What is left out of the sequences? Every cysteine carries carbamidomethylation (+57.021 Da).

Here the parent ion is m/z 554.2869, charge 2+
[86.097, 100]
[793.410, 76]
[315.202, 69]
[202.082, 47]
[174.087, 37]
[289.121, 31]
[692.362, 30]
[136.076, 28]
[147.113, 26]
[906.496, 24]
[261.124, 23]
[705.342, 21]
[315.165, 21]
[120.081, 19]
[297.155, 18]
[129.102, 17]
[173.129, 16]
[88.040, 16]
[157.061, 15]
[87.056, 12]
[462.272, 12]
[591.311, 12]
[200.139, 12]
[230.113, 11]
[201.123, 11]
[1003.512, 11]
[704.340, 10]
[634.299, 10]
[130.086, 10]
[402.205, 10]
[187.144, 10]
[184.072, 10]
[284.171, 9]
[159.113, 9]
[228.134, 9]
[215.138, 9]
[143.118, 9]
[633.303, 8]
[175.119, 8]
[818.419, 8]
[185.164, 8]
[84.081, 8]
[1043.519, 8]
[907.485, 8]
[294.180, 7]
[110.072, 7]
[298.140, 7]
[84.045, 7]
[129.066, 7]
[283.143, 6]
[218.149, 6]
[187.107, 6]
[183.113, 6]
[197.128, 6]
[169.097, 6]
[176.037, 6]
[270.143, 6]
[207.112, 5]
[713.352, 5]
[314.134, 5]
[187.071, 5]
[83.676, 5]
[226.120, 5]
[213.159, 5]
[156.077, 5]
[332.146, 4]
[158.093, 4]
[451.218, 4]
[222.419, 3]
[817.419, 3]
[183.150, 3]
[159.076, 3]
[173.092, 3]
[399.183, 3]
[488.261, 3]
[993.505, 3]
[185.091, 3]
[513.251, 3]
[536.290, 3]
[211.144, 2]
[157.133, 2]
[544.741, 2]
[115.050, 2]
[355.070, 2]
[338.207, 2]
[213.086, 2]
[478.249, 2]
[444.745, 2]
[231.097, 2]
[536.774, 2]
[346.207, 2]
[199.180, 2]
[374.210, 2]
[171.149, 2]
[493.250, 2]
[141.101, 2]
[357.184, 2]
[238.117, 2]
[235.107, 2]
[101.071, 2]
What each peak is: no ion series assigned
Peptide call: none found

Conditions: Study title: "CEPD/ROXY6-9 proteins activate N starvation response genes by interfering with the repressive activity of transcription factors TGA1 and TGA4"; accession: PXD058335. The origin of the sample is Arabidopsis thaliana. The sample: strain: Col-0; material: root; treatment: biotin 150 µM, 1 h; extract: streptavidin pull-down of biotinylated proteins. Protein cleavage by trypsin. Instrument of acquisition: Q Exactive HF. Fragments with a clear isotope pattern were recalculated as singly charged ions.